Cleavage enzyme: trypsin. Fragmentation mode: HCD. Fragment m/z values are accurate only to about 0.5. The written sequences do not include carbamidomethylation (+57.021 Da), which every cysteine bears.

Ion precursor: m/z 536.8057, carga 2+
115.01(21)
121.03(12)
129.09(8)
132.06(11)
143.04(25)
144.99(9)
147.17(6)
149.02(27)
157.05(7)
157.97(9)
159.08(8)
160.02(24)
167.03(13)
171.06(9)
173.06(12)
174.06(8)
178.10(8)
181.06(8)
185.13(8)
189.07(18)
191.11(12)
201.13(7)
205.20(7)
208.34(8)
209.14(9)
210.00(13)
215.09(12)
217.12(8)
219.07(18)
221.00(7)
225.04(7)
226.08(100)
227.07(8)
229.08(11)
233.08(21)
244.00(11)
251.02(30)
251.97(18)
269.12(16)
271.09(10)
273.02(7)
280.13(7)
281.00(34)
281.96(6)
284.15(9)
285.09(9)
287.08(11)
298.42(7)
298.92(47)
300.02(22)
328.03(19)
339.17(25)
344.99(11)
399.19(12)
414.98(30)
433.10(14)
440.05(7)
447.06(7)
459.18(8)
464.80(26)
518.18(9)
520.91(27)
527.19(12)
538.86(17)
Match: VDIAFPQLGL
Estimated probability: 85%
PTMs: none; Calculated monoisotopic mass: 1071.5964 Da; Precursor neutral mass: 1071.597 Da; Specificity: one end was not made by the enzyme; Stretches of unproven order: V1-D2, P6-L8
Fragment annotation: y1 132.06, y2-18 171.06, y2 189.07, b2 215.09, b3 328.03, b4 399.19, y5 527.19